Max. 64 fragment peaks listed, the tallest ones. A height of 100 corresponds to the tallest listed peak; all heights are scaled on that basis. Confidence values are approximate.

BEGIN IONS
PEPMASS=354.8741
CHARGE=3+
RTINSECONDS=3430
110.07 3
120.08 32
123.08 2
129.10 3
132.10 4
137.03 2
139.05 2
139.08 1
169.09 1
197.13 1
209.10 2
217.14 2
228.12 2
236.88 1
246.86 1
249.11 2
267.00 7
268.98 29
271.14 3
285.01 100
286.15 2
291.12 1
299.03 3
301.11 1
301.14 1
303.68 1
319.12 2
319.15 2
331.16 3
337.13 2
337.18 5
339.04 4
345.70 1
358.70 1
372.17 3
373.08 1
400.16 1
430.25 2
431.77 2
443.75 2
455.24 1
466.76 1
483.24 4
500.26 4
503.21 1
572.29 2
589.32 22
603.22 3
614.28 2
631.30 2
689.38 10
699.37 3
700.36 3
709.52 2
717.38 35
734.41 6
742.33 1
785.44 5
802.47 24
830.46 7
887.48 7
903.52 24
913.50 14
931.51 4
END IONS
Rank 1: REFRQITI (firm)
PTMs: none; Chemical formula: C47H79N15O13; Theoretical neutral mass: 1061.5982 Da; Share of listed intensity explained: 43%; Cleavages seen: 5 of 7; Measured neutral mass: 1061.600 Da
Peaks accounted for: Imm-F = 120.08, y1 = 132.10, b2 = 286.15, b4-NH3 = 572.29, b4 = 589.32, a5 = 689.38, b5-H2O = 699.37, b5-NH3 = 700.36, b5 = 717.38, a6 = 802.47, b6 = 830.46, a7 = 903.52, b7-H2O = 913.50, b7 = 931.51

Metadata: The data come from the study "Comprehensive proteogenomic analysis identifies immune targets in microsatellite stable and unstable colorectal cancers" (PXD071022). The biological material was derived from Homo sapiens. The sample: material: primary tumor tissue (large intestine); clinical group: colorectal adenocarcinoma; extract: HLA class I peptides (W6/32 immunoprecipitation). Protease digestion: not performed. The experiment used Orbitrap Ascend as its mass spectrometer.